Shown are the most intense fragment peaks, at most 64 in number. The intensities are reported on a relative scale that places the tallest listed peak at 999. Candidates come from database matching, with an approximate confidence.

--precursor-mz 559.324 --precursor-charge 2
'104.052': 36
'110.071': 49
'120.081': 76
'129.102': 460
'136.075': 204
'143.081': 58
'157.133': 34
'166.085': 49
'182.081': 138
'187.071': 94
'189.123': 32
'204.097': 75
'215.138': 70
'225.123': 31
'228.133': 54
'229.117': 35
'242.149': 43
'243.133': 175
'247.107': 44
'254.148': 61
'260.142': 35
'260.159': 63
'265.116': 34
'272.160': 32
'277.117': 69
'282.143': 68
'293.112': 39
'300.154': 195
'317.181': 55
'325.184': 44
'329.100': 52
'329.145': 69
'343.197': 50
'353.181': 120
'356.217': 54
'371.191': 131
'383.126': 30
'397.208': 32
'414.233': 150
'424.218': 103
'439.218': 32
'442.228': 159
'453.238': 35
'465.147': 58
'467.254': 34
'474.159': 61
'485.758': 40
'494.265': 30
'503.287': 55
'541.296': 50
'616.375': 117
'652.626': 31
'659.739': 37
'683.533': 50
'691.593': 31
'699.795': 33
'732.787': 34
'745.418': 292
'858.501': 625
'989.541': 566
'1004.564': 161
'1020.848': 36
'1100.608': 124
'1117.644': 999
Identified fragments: 104.05: imm(M) | 260.14: b2+ | 356.22: int(LEL) | 503.29: y4+ | 616.38: y5+ | 745.42: y6+ | 858.50: y7+ | 989.54: y8+
Ranking: {"KMLELTNRL": "99%"}
PTMs: none; Theoretical neutral mass: 1116.6325 Da; Intensity explained: 26%; Bond coverage: 5 of 8; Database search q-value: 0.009; Protein match: Centromere-associated protein E (CENPE, Q02224); Residues: 1570-1578; Neutral mass: 1116.633 Da; Stretches of unproven order: T6-L9

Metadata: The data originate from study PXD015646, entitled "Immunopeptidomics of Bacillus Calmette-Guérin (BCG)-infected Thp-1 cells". The sample: organism: Homo sapiens infected with Mycobacterium bovis BCG; strain: THP-1; material: macrophage-like cells (PMA-differentiated); treatment: infection with BCG-GFP; extract: HLA class I-bound peptides (W6/32 immunoprecipitation); fraction: pooled odd HPLC fractions. Note that the peptides were measured with no protease digestion. Acquisition instrument: Orbitrap Fusion Lumos.